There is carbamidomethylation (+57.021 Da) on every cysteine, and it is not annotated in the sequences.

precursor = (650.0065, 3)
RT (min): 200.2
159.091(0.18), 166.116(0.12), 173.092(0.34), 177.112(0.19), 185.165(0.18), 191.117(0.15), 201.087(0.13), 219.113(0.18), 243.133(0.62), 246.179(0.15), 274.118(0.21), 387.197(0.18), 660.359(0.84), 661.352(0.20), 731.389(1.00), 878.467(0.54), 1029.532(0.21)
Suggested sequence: AESWIVLEAAFAADEVVK [fairly high]
Molecular formula: C90H138N20O28
Theoretical neutral mass: 1946.9989 Da
Error: -0.7 ppm
Matched intensity: 80%
Bonds covered: 5 of 17
Measured neutral mass: 1946.998 Da
Ion assignments: {"y7": 731.389, "y6": 660.359, "int. LE": 243.133, "y8": 878.467, "a2": 173.092, "int. SW": 274.118, "immonium W": 159.091, "int. AF": 219.113, "int. AF-CO": 191.117, "y2": 246.179, "b2": 201.087}

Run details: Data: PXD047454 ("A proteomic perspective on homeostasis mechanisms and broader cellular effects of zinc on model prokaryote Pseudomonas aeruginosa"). In terms of species, the sample is from Pseudomonas aeruginosa PAO1. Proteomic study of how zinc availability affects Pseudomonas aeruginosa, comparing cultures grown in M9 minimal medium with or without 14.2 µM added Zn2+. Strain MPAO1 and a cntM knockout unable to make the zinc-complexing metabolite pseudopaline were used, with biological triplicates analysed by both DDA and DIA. Experimental condition: material: cells; medium: M9 minimal medium; time: 16 h (mid-log phase). The proteins were cleaved with trypsin. Instrument for these spectra: Q Exactive.